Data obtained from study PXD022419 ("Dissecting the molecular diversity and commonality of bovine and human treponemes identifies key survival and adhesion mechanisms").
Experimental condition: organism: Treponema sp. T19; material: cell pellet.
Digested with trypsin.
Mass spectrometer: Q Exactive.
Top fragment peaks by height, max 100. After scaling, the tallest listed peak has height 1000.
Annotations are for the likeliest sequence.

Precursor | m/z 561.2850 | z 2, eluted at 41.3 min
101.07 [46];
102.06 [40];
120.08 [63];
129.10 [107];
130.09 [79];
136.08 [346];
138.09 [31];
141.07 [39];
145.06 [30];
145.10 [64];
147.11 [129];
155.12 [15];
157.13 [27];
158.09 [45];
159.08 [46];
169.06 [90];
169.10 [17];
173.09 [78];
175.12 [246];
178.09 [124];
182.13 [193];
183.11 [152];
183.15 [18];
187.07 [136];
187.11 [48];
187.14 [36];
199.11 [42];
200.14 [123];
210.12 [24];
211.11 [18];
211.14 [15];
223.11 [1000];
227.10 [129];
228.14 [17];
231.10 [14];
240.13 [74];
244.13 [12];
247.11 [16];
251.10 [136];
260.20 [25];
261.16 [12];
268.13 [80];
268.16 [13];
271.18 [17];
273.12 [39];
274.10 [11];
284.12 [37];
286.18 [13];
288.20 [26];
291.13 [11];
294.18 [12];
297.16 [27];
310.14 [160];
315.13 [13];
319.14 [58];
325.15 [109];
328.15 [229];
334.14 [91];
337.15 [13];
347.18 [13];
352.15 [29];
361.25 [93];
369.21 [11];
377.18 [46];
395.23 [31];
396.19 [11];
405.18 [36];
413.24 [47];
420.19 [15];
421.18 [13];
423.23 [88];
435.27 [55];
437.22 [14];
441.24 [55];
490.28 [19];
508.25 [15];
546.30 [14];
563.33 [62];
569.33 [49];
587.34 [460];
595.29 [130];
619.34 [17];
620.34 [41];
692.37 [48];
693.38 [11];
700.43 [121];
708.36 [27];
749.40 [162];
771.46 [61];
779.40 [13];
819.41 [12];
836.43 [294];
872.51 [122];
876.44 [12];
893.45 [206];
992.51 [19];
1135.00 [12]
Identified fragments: {"y1": 175.12, "y2": 288.20, "y3": 435.27, "y4": 563.33, "y5": 692.37, "y6": 749.40, "y7": 836.43, "y9": 992.51, "b2": 187.07, "y1-NH3": 158.09, "y2-NH3": 271.18, "y4-NH3": 546.30, "b2-H2O": 169.06, "b3-H2O": 268.13, "a1": 102.06, "a2": 159.08, "imm(Q)": 101.07, "imm(F)": 120.08}
What it could be:
* EGVSGEQFLR [secure, 99%]
PTMs: none
Explained intensity: 20%
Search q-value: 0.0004
From protein: Arginine repressor (argR, A0AA87TF31)
Residues: 137-146
Neutral mass: 1120.555 Da
Likely interfering peptide: SYTALPETIK (2+, m/z 561.81): y1 147.11, b2 251.10, y2 260.20, b3 352.15, y3 361.25, y4 490.28, y5 587.34, y6 700.43, y7 771.46, y8 872.51